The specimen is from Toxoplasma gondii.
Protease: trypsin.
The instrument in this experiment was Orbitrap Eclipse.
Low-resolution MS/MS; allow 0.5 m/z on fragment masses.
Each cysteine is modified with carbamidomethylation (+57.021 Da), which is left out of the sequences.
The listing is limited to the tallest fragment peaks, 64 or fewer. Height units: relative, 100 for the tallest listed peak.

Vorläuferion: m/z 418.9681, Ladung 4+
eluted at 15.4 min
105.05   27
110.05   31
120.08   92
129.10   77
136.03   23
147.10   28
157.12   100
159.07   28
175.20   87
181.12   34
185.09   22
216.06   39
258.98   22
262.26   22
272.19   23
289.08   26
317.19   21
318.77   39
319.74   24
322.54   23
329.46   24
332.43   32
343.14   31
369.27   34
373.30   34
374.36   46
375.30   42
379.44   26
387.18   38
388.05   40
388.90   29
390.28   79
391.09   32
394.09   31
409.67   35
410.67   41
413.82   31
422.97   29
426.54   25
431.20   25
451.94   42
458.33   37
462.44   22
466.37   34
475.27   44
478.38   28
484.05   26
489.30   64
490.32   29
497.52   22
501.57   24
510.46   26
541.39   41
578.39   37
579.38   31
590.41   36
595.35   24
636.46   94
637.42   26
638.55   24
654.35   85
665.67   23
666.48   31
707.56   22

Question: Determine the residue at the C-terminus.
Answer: Arginine, i.e. R.

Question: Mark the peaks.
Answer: 175.20 y1 +R | 289.08 y2 +N | 390.28 y3 +T | 636.46 y5 +FV | 707.56 y6 +A | 466.37 y8 2+ +HS | 216.06 b2 +SQ | 484.05 b9 2+ | 272.19 y2-NH3 | 510.46 b10-H2O 2+ | 489.30 y4 or b5 | 110.05 immonium H | 120.08 immonium F | 637.42 y5 M+1

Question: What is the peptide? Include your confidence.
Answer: SQSSVRPHSAFVTNR
Conf.: secure